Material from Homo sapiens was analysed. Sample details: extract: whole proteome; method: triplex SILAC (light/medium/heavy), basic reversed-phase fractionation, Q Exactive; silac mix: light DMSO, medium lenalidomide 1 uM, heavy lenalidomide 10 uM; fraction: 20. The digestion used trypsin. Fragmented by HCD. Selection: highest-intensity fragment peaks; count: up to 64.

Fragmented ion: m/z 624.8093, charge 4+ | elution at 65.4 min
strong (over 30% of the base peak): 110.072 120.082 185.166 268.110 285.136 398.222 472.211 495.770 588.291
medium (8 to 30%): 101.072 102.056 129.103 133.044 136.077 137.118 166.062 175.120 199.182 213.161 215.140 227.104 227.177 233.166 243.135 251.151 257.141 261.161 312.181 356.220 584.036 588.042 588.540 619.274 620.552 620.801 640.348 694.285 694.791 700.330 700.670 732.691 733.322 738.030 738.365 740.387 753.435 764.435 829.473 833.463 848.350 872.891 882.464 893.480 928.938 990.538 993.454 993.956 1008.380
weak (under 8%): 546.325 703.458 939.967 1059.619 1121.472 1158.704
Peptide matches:
* FHLLELEKVHELC(cam)DNFC(cam)HR, probability 99%
Modified residues: carbamidomethylation on C13 and carbamidomethylation on C17
Calculated mass: 2495.1838 Da
Share of listed intensity explained: 65%
Neutral mass: 2495.208 Da
Labelled peaks: 175.120 is y1+; 312.181 is y2+; 472.211 is y3+; 619.274 is y4+; 733.322 is y5+; 848.350 is y6+; 1008.380 is y7+; 1121.472 is y8+; 694.285 is y10++; 928.938 is y14++; 993.454 is y15++; 700.330 is y16+++; 738.030 is y17+++; 588.042 is y18++++; 285.136 is b2+; 398.222 is b3+; 640.348 is b5+; 753.435 is b6+; 882.464 is b7+; 546.325 is b9-H2O++; 257.141 is a2+; 620.552 is prec-NH3++++; 199.182 is LL-CO internal; 215.140 is LE-CO internal; 227.177 is LL internal; 243.135 is LE internal; 251.151 is HL internal; 356.220 is LLE internal; 102.056 is E immonium; 110.072 is H immonium; 120.082 is F immonium; 133.044 is C(cam) immonium; 588.291 is y18++++ 13C; 588.540 is y18++++ 13C2; 620.801 is prec-NH3++++ 13C; 694.791 is y10++ 13C; 700.670 is y16+++ 13C; 738.365 is y17+++ 13C; 993.956 is y15++ 13C